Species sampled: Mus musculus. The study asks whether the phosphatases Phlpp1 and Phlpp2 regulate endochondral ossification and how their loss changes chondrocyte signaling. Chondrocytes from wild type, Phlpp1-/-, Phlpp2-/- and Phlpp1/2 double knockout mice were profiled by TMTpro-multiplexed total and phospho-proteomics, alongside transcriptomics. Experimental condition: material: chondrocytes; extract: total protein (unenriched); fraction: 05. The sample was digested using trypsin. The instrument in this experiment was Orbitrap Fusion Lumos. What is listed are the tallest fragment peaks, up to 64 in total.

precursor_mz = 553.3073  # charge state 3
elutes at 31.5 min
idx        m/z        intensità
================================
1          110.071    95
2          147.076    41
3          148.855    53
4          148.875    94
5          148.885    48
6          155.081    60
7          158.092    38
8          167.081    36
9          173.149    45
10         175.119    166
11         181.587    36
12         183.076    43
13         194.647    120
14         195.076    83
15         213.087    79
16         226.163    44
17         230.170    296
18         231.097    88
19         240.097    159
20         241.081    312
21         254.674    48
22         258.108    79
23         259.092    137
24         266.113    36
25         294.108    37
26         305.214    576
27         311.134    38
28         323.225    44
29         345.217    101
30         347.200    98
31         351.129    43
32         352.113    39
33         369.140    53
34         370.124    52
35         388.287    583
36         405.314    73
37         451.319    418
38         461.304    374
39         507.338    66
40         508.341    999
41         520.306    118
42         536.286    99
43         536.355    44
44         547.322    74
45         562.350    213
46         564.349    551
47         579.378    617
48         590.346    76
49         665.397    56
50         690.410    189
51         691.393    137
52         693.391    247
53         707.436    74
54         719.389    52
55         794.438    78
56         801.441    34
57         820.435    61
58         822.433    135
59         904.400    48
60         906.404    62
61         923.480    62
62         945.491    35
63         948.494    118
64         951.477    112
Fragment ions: y1++ = 226.163; internal-EE-CO = 231.097; internal-EQ-H2O = 240.097; internal-EE-H2O = 241.081; y2++ = 254.674; internal-EQ = 258.108; internal-EE = 259.092; whole tag = 305.214; b3++ = 347.200; y1 = 451.319; y2 = 508.341; a2 = 536.355; b2-NH3 = 547.322; y3-NH3 = 562.350; b2 = 564.349; y3 = 579.378; a3 = 665.397; y4-NH3 = 690.410; internal-K(tmtpro)EE = 691.393; b3 = 693.391; y4 = 707.436; a4 = 794.438; internal-K(tmtpro)EEE = 820.435; b4 = 822.433; a5 = 923.480; y6-NH3 = 948.494; b5 = 951.477
Suggested sequence: MK(tmtpro)EEEQAGK(tmtpro) - high, 99%
Modifications: a TMTpro tag on K2 and a TMTpro tag on K9
Elemental formula: C58[13C]14H122N14[15N]4O23S
Monoisotopic mass: 1656.9002 Da
Precursor error: -0.1 ppm
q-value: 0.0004
Order not fixed by the main ion series: M1-K2